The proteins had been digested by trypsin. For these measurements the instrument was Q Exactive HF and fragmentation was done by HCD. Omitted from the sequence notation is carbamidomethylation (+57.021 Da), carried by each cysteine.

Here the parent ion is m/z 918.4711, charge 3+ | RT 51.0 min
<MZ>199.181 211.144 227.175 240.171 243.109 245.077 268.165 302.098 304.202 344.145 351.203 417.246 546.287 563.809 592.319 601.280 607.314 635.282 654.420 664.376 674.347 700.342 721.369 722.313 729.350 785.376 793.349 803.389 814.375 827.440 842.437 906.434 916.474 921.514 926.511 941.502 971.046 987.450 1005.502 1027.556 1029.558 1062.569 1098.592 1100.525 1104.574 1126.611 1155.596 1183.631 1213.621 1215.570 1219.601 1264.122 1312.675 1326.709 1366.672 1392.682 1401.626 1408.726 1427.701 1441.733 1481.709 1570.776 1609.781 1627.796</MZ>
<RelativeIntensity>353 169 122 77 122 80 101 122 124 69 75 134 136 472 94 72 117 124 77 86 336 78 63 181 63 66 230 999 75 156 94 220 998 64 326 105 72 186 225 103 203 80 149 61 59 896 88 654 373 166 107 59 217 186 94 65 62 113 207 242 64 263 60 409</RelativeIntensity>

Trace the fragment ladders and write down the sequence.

Precursor m/z = 918.4711, charge = 3+, neutral mass = 2752.391 Da.

The y ladder begins at 19.018 (water plus a proton) and is read from the C-terminus:
y ion 417.246: +398.228 = an unresolved gap
y ion 546.287: +129.041 = E
y ion 674.347: +128.060 = Q
y ion 803.389: +129.042 = E
y ion 916.474: +113.085 = L/I
y ion 1029.558: +113.084 = L/I
y ion 1126.611: +97.053 = P
y ion 1183.631: +57.020 = G
y ion 1312.675: +129.044 = E
y ion 1427.701: +115.026 = D
Intact peptide (MH+) less the final y ion: 1325.70 = an unresolved gap

Starting from a proton (1.007), the b series reads from the N-terminus:
b2 227.175: +226.168 = maybe L/I + L/I
b ion 664.376: +437.201 = an unresolved gap
b ion 827.440: +163.064 = Y
b ion 926.511: +99.071 = V
b ion 1027.556: +101.045 = T
b ion 1098.592: +71.036 = A
b ion 1213.621: +115.029 = D
b ion 1326.709: +113.088 = L/I
b ion 1441.733: +115.024 = D
b ion 1570.776: +129.043 = E
b ion 1627.796: +57.020 = G

Reading, N- to C-terminus: [gap 226.168][gap 437.201]YVTADLDEGPLLEQE[gap 398.228] (unresolved stretches are given as masses). Leu and Ile weigh the same, so both are written L.

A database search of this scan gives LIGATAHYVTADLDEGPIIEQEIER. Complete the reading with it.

Gap 226.168 -> LI (226.168)
Gap 437.201 -> GATAH (437.202)
Gap 398.228 -> IER (398.228)
Whole peptide: calculated 2752.392 Da, measured 2752.391.

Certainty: 99%
Peak labels:
* 417.246 = y_3+
* 546.287 = y_4+
* 674.347 = y_5+
* 803.389 = y_6+
* 916.474 = y_7+
* 1029.558 = y_8+
* 1126.611 = y_9+
* 563.809 = y_9++
* 1183.631 = y_10+
* 592.319 = y_10++
* 1312.675 = y_11+
* 1427.701 = y_12+
* 1264.122 = y_23++
* 227.175 = b_2+
* 664.376 = b_7+
* 827.440 = b_8+
* 926.511 = b_9+
* 1027.556 = b_10+
* 1098.592 = b_11+
* 1213.621 = b_12+
* 607.314 = b_12++
* 1326.709 = b_13+
* 1441.733 = b_14+
* 721.369 = b_14++
* 1570.776 = b_15+
* 1627.796 = b_16+
* 785.376 = y_6-H2O+
* 1609.781 = b_16-H2O+
* 199.181 = a_2+
* 211.144 = int. PI
* 245.077 = int. DE
* 268.165 = int. GPI
* 302.098 = int. DEG
* 344.145 = int. DLD